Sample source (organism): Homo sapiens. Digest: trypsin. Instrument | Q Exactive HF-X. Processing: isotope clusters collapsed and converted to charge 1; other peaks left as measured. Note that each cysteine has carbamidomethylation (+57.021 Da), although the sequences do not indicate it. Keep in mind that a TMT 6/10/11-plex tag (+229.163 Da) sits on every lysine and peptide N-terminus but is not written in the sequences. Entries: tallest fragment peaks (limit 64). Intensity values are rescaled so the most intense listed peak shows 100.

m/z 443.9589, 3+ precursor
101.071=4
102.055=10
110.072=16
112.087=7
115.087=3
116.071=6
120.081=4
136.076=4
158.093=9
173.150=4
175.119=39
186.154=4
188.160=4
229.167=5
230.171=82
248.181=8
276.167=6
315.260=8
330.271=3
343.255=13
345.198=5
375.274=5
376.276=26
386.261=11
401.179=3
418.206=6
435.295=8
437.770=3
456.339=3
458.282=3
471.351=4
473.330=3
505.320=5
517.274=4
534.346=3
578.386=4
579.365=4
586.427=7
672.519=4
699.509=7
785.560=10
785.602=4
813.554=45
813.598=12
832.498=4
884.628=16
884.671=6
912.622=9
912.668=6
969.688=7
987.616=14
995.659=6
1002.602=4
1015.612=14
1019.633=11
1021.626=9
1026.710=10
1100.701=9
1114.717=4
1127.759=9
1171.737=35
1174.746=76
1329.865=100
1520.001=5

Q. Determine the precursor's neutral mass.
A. 1328.855 Da, which is the difference m/z − 1.00728 multiplied by 3.

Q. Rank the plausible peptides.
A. IIKVGGER (almost certain)

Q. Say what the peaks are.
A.
imm E: 102.055
imm R-17: 112.087
y1-17: 158.093
y1: 175.119
cleaved tag: 230.171
a1: 315.260
b1: 343.255
y4-17: 401.179
y4: 418.206
y6^2: 437.770
b2: 456.339
y5: 517.274
a3: 785.602
b3: 813.598
a4: 884.671
b4: 912.668
b5: 969.688
y7: 987.616
b6: 1026.710
p: 1329.865

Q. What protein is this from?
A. Actin-related protein 2 (ACTR2, P61160), residues 251 to 258.

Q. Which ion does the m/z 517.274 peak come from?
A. The peak at m/z 517.274 is the ion y5, which here means the last 5 residues (VGGER), charge 1+.

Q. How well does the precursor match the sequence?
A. The theoretical m/z is 443.9588, which gives an error of +0.2 ppm.

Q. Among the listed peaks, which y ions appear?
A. y1, y4, y5, y6 and y7.